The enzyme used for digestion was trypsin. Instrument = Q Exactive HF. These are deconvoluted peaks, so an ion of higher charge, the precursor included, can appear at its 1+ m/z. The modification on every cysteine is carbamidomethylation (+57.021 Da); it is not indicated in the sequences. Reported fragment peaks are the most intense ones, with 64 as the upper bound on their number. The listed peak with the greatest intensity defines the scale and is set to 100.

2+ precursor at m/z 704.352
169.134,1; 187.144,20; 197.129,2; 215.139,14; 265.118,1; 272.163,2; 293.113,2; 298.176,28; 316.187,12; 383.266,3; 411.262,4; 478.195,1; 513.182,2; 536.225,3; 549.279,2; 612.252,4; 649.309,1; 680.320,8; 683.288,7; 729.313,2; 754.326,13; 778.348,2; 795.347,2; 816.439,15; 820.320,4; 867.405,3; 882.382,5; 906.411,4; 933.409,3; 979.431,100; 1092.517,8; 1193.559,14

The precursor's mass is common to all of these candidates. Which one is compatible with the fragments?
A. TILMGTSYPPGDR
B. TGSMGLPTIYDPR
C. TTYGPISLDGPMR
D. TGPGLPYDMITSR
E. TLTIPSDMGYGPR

The answer is E. A count of matched b and y ions gives 2 for A, 0 for B, 0 for C, 0 for D and 9 for E.

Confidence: 99%
Fragment annotation:
| m/z | ion |
|---|---|
| 549.279 | y5 |
| 680.320 | y6 |
| 795.347 | y7 |
| 882.382 | y8 |
| 979.431 | y9 |
| 1092.517 | y10 |
| 1193.559 | y11 |
| 215.139 | b2 |
| 316.187 | b3 |
| 197.129 | b2-H2O |
| 298.176 | b3-H2O |
| 411.262 | b4-H2O |
| 187.144 | a2 |